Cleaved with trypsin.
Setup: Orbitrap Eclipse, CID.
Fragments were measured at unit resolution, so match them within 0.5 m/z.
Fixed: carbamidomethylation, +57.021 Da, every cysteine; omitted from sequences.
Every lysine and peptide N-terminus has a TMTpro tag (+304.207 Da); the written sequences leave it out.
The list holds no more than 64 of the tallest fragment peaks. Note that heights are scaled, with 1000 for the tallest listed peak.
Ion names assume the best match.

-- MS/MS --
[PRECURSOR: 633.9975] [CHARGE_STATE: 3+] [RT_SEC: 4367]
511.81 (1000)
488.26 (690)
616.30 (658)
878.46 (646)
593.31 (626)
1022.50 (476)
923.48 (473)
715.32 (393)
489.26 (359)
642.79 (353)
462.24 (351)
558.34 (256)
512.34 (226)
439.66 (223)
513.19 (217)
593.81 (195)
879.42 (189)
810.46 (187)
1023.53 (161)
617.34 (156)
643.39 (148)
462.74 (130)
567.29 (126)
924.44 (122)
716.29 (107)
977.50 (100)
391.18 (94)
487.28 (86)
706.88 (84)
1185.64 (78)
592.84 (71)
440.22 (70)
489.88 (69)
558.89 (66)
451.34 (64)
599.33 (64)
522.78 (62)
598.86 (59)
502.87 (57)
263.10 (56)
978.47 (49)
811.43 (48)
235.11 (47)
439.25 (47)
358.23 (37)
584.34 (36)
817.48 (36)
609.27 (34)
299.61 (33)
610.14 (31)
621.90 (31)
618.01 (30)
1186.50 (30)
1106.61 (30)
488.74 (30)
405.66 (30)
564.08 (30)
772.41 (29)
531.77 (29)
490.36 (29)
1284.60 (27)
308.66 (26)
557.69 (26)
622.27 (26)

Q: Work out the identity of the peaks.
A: y5++ at 308.66, y6++ at 358.23, y3 at 391.18, y7++ at 439.66, b6++ at 462.24, y4 at 488.26, b7-H2O++ at 502.87, b7++ at 511.81, b8-H2O++ at 584.34, b8++ at 593.31, y5-NH3 at 599.33, y5 at 616.30, y5 M+1 at 617.34, b9++ at 642.79, b10++ at 706.88, y6 at 715.32, y6 M+1 at 716.29, b5 at 810.46, b5 M+1 at 811.43, y7 at 878.46, y7 M+1 at 879.42, b6 at 923.48, b6 M+1 at 924.44, y8 at 977.50, y8 M+1 at 978.47, b7 at 1022.50, b7 M+1 at 1023.53, b8 at 1185.64, b8 M+1 at 1186.50, b9 at 1284.60

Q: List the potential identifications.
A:
1. FEGDGLVYVQPSER - near certain, 99%

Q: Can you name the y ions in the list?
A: y3, y4, y5, y6, y7 and y8.

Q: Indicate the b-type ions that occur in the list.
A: b5, b6, b7, b8, b9 and b10.